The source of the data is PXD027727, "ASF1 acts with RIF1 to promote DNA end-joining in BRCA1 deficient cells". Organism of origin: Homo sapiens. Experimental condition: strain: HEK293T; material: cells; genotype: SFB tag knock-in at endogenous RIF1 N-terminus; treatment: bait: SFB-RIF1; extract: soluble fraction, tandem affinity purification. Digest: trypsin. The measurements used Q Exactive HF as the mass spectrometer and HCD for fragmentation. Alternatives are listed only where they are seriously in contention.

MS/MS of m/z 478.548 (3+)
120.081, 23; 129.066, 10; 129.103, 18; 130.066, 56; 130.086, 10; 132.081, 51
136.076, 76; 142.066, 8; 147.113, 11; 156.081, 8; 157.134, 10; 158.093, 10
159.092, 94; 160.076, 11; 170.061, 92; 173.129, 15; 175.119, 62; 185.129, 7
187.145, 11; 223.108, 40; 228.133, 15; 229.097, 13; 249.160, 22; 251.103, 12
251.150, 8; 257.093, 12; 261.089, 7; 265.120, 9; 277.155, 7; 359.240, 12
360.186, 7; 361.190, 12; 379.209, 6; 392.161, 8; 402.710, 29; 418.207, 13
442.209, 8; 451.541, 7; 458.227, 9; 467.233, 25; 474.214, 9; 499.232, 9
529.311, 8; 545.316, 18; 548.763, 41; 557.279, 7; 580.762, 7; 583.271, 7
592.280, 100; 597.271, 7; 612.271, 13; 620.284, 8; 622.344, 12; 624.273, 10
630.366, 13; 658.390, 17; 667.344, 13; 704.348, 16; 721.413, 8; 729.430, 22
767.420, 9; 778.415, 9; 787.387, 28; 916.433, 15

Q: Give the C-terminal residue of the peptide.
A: Arginine, symbol R.

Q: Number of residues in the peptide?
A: A total of 10 residues.

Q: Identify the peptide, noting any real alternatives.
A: WSYEM[Oxidation]FRNER (99%)

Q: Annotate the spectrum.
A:
- 592.280: y9-CH4SO++
- 159.092: imm. W
- 136.076: imm. Y
- 175.119: y1
- 548.763: y8-CH4SO++
- 467.233: y7-CH4SO++
- 120.081: imm. F
- 704.348: y5-NH3
- 418.207: y3
- 361.190: y5++
- 158.093: y1-NH3
- 624.273: y9++
- 499.232: y7++
- 580.762: y8++
- 557.279: y4-NH3

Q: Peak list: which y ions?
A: y1, y3, y5, y7, y8 and y9.

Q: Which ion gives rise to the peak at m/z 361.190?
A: Ion: y5++. m/z: 361.190. Corresponds to the last 5 residues (FRNER), charge 2+.

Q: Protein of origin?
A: Acetyl-CoA carboxylase 1 (ACACA, Q13085), residues 140 to 149.

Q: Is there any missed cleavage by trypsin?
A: The chain stayed uncut after R7, which makes 1.